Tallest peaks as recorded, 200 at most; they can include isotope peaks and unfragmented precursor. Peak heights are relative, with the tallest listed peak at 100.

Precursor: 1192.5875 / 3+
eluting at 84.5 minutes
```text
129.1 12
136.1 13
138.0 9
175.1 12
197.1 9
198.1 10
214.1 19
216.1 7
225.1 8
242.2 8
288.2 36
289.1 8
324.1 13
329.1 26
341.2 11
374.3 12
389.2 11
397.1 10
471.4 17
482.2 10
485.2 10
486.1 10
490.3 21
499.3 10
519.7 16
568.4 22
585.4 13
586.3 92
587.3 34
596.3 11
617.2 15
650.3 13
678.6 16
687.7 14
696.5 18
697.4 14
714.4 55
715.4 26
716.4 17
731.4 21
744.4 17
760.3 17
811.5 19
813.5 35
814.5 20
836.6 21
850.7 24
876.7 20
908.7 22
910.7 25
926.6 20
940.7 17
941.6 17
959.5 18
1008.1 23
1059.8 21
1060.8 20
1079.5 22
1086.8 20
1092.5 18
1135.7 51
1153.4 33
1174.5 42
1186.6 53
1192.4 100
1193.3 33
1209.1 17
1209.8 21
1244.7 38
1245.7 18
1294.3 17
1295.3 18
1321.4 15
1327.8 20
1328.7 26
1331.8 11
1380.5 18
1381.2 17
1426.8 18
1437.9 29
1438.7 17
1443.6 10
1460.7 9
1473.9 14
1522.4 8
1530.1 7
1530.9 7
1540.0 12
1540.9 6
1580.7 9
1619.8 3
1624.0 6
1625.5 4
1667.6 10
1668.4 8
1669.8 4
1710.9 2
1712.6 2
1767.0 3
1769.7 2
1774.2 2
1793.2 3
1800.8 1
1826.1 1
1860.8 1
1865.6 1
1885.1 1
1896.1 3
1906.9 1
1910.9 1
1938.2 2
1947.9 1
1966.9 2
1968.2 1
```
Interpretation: QISSTLADTAVAAQVNGEPYDLERPLETDSDLR with an M+1 precursor (40%); or QISSTLADTAVAAQVN(+0.98)GEPYDLERPLETDSDLR (15%); or QISSTLADTAVAAQ(+0.98)VNGEPYDLERPLETDSDLR (10%); or anything else (35%)
Peak assignments (top candidate):
- y1, 175.1
- y2, 288.2
- y4, 490.3
- y12, 1443.6
- y16, 1947.9
- y16 3+, 650.3
- y21 2+, 1209.1
- y22 2+, 1244.7
- y23 2+, 1294.3
- y25 2+, 1380.5
- y26 2+, 1437.9
- y28 2+, 1530.1
- y29 2+, 1580.7
- y30 2+, 1624.0
- y31 2+, 1667.6
- b2, 242.2
- b3, 329.1
- b2-NH3, 225.1
- b5-H2O, 499.3
- a2, 214.1
- p-H2O 3+, 1186.6
- immonium Y, 136.1

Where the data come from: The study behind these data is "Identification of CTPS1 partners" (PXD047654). The specimen is from Homo sapiens. The sample: strain: HEK293T; material: cells; extract: GFP-Trap immunoprecipitate, on-bead tryptic digest. Proteins were proteolysed with trypsin. Fragmentation: HCD; instrument: Orbitrap Fusion. Expect fragment mass errors of up to 0.5 m/z.